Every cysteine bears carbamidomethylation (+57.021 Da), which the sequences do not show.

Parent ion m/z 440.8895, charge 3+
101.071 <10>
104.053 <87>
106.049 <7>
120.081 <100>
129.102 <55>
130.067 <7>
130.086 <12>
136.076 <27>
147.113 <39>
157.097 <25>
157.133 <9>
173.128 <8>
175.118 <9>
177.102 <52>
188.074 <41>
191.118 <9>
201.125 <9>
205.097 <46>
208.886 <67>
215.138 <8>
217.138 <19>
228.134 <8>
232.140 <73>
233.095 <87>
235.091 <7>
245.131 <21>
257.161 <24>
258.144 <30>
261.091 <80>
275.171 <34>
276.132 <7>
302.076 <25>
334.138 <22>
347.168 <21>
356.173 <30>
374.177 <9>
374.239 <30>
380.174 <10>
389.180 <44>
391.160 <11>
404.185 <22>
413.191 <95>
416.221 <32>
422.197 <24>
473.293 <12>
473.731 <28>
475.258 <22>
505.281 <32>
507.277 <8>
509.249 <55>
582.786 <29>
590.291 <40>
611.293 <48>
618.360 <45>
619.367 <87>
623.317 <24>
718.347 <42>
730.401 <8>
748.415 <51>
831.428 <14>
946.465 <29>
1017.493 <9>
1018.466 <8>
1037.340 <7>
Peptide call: VGFADIQDKDGR - 0.99
Modifications: none | Theoretical neutral mass: 1319.6470 Da | Share of listed intensity explained: 34% | Backbone bonds with an ion: 11 of 11 | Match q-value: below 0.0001 | Species: Liquorilactobacillus hordei | Observed mass: 1319.647 Da | Residues whose order the peaks leave open: none
Peak assignments: 101.071 imm(Q), 120.081 imm(F), 129.102 a_2, 157.097 b_2, 175.118 y_1, 232.140 y_2, 276.132 internal GFA, 334.138 internal FAD, 347.168 y_3, 391.160 internal GFAD, 416.221 y_7 2+, 473.731 y_8 2+, 475.258 y_4, 509.249 y_9 2+, 582.786 y_10 2+, 590.291 y_5, 611.293 y_11 2+, 718.347 y_6, 831.428 y_7, 946.465 y_8, 1017.493 y_9

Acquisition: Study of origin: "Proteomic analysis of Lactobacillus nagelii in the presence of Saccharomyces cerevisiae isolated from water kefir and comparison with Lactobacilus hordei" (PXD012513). Experimental condition: organism: Liquorilactobacillus hordei; strain: TMW 1.1822; material: whole culture cells; treatment: none (single culture); time: 10 hour; medium: water kefir medium. Peptides were produced with trypsin as the protease. Acquisition: HCD on Q Exactive HF.